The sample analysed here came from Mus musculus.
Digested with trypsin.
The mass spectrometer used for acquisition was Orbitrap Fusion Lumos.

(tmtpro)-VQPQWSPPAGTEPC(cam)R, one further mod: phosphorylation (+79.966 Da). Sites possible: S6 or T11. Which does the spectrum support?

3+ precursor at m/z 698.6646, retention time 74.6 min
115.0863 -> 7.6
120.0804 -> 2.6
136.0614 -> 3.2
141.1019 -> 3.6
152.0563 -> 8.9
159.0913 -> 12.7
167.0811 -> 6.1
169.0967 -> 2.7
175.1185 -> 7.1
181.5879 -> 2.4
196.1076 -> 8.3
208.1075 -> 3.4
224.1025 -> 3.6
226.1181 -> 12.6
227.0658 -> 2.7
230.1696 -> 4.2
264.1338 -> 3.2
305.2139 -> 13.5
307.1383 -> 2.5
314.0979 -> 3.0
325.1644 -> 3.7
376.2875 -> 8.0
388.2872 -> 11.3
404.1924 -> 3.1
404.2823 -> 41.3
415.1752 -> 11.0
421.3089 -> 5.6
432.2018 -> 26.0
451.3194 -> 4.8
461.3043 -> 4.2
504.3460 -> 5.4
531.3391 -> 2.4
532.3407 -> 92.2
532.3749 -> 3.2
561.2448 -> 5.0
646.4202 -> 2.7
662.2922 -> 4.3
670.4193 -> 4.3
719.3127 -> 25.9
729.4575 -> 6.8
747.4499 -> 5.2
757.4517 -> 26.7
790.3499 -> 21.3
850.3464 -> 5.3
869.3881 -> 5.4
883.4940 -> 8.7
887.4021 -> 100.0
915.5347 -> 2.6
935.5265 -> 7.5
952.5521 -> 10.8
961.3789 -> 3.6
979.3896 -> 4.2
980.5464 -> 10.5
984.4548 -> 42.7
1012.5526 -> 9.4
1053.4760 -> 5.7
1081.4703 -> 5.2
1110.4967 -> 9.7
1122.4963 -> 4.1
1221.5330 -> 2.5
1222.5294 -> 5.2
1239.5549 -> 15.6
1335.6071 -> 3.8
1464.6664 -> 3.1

Result: site S6, (tmtpro)-VQPQWS(ph)PPAGTEPC(cam)R. The ion evidence from y6+ at 719.3127, y8+ at 887.4021 and y9+ at 984.4548 matches a modified S6 and not a modification on T11.

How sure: 99%
Fragment annotation: 141.1019 int PA-CO | 159.0913 immonium W | 169.0967 int PA | 175.1185 y1+ | 226.1181 int QP | 305.2139 tag ion | 376.2875 a1+ | 404.2823 b1+ | 415.1752 y3-NH3+ | 432.2018 y3+ | 504.3460 a2+ | 532.3407 b2+ | 561.2448 y4+ | 662.2922 y5+ | 719.3127 y6+ | 729.4575 a4+ | 757.4517 b4+ | 790.3499 y7+ | 869.3881 y8-H2O+ | 887.4021 y8+ | 984.4548 y9+ | 1012.5526 b6-H3PO4+ | 1053.4760 y10-H3PO4+ | 1239.5549 y11-H3PO4+ | 1464.6664 y13-H3PO4+